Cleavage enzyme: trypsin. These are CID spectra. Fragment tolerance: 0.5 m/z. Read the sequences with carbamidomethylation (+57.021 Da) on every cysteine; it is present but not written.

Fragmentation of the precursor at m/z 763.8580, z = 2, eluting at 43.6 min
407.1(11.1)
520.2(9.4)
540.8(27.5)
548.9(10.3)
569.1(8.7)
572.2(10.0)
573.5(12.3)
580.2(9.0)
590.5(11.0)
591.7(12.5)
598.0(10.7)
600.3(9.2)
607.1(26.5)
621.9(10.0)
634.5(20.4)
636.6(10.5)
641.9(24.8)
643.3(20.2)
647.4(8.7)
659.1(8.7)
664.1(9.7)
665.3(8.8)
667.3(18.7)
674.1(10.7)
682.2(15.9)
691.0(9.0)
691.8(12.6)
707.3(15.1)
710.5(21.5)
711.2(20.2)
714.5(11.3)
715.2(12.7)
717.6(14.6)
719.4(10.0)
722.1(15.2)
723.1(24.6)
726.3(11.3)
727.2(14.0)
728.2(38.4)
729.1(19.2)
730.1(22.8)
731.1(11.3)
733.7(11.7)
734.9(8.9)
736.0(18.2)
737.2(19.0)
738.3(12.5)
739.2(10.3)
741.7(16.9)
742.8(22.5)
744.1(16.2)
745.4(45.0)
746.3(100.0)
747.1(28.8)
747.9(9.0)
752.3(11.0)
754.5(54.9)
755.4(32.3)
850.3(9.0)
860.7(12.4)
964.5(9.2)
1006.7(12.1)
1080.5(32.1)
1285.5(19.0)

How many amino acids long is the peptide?
Peptide length = 12 residues.

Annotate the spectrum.
754.5 is precursor-H2O++, 745.4 is b6, 643.3 is y10++, 1285.5 is y10, 667.3 is y5, 707.3 is y11++, 407.1 is y3, 520.2 is y4

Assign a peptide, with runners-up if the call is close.
- IQQQCSDFIMTR (confident, 98%)

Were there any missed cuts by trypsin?
Missed sites: 0.

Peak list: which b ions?
b6.